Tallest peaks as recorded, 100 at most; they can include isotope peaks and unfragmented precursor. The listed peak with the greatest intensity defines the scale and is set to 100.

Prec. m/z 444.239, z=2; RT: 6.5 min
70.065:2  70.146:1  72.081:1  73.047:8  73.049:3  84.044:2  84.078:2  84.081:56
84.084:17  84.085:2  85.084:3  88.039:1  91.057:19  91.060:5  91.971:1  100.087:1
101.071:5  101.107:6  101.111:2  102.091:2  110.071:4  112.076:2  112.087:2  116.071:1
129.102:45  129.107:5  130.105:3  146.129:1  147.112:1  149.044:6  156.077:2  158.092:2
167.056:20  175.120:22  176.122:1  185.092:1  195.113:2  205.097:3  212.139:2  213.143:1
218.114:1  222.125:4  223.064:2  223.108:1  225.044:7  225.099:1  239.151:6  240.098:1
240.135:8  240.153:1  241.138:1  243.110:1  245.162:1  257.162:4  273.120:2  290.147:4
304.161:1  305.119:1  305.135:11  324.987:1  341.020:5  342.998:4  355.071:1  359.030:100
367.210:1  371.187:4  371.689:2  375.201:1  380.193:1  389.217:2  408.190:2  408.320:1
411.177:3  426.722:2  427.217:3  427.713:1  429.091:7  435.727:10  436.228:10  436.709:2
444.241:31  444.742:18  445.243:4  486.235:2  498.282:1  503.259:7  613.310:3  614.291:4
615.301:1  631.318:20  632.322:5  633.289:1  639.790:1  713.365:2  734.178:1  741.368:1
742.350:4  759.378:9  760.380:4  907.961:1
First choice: KQQNVDR (0.99)
Modified residues: none; Calculated monoisotopic mass: 886.4621 Da; Protein's organism: Homo sapiens; Order not fixed by the main ion series: none
Annotated peaks: 84.081 imm. K-NH3; 444.241 prec++; 175.120 y1; 631.318 y5; 444.742 prec++ 13C; 436.228 prec-NH3++ 13C; 435.727 prec-NH3++; 759.378 y6; 240.135 b2-NH3; 503.259 y4; 101.107 a1; 239.151 b2-H2O; 632.322 y5 13C; 101.071 imm. Q; 445.243 prec++ 13C2; 371.187 y6-H2O++; 290.147 y2; 742.350 y6-NH3; 760.380 y6 13C; 257.162 b2; 614.291 y5-NH3; 85.084 imm. K-NH3 13C; 613.310 y5-H2O; 84.044 imm. Q-NH3; 112.087 imm. R-NH3; 486.235 y4-NH3; 371.689 y6-H2O++ 13C; 273.120 y2-NH3; 389.217 y3; 158.092 y1-NH3; 713.365 b6; 367.210 b3-H2O; 380.193 y6++; 72.081 imm. V; 240.153 b2-H2O 13C; 741.368 y6-H2O; 88.039 imm. D; 176.122 y1 13C; 241.138 b2-NH3 13C

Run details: The material is from Homo sapiens. Sample conditions: strain: U2OS Flp-In/T-REx; material: cells, chromatin-enriched fraction; treatment: UV-C irradiation; dose: 20 J/m2; time: 1 h after UV; medium: DMEM with 10% fetal bovine serum. Proteins were cut into peptides with trypsin. Tandem mass spectra were obtained on Q Exactive by means of HCD fragmentation.